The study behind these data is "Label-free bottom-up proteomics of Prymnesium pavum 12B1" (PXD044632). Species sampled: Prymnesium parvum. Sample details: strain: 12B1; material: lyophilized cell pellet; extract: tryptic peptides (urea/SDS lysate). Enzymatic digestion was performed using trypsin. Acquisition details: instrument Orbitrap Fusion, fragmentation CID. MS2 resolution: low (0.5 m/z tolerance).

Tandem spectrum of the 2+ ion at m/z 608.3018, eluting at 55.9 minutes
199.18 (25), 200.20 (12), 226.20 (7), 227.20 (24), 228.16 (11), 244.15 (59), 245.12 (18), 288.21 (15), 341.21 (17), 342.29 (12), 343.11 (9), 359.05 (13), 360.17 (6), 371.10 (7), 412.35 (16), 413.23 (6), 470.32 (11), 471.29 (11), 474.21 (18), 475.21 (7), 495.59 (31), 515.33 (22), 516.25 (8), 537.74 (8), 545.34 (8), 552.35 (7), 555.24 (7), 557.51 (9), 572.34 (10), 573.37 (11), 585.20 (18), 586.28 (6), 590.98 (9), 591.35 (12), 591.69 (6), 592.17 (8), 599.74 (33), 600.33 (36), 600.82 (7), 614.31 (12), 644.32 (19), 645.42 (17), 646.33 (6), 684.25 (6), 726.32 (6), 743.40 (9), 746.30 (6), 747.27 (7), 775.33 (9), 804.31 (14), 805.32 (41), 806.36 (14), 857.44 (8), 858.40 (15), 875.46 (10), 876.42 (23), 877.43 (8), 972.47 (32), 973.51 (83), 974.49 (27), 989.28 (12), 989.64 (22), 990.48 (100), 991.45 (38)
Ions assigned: a2 (199.18); y2-H2O (226.20); b2 (227.20); y2 (244.15); b3 (341.21); y3 (359.05); b4 (412.35); b4 13C (413.23); y4 (474.21); y4 13C (475.21); y9++ (495.59); b5-NH3 (555.24); b5 (572.34); parent-H2O++ (599.74); y6 (644.32); y7 (804.31); b8 (857.44); y8-NH3 (858.40); y8 (875.46); b9 (972.47)
Putative IDs:
  LLNAC[Carbamidomethyl]GLDDPK	near certain
Molecular formula: C51H86N14O18S; Mass error: -6.1 ppm; Share of listed intensity explained: 33%; Cleavages seen: 7 of 10; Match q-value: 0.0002; Taxon: Prymnesium parvum; Measured neutral mass: 1214.589 Da